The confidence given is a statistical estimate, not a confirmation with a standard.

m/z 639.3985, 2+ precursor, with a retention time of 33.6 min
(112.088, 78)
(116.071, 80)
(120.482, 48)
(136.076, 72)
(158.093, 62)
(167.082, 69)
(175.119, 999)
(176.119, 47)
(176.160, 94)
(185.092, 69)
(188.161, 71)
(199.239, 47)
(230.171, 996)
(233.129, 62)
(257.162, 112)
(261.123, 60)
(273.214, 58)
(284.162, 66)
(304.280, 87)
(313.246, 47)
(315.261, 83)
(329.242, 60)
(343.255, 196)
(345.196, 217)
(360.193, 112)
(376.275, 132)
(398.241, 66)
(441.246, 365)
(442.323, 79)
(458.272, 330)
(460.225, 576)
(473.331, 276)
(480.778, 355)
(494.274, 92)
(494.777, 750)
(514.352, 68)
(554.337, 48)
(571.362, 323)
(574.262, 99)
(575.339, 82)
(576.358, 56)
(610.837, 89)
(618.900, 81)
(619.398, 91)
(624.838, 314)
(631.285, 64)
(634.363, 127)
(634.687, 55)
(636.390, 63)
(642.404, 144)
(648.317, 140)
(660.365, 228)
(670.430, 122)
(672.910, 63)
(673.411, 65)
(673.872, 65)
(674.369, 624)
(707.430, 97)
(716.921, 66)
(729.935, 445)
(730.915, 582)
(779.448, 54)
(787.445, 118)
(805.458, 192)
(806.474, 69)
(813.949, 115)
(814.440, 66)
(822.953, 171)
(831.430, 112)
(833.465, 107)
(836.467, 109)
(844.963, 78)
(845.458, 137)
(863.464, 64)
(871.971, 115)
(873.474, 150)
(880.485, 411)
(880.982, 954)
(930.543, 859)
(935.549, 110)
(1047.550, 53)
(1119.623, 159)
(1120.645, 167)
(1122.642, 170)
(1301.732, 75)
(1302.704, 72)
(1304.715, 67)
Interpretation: [TMT6plex]-IVEAYPK[TMT6plex]
Reliability: 75%
Close rivals: another sequence or form, 25%
Ion assignments:
ion	m/z
Y immonium	136.076
intact tag	230.171
a1	315.261
b1	343.255
y1	376.275
b2	442.323
y2	473.331
b3	571.362
y3	636.390
b4	642.404
y4	707.430
b5-18	787.445
b5	805.458
y5	836.467
y6	935.549

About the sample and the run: Taxonomy: Rattus norvegicus. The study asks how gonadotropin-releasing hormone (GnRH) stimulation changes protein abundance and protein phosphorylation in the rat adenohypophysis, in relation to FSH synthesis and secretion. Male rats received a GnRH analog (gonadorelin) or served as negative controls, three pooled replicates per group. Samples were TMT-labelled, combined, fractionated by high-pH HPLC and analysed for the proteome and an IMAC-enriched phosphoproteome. Enzyme used for proteolysis: trypsin. Tandem mass spectra were obtained on Q Exactive HF by means of HCD fragmentation.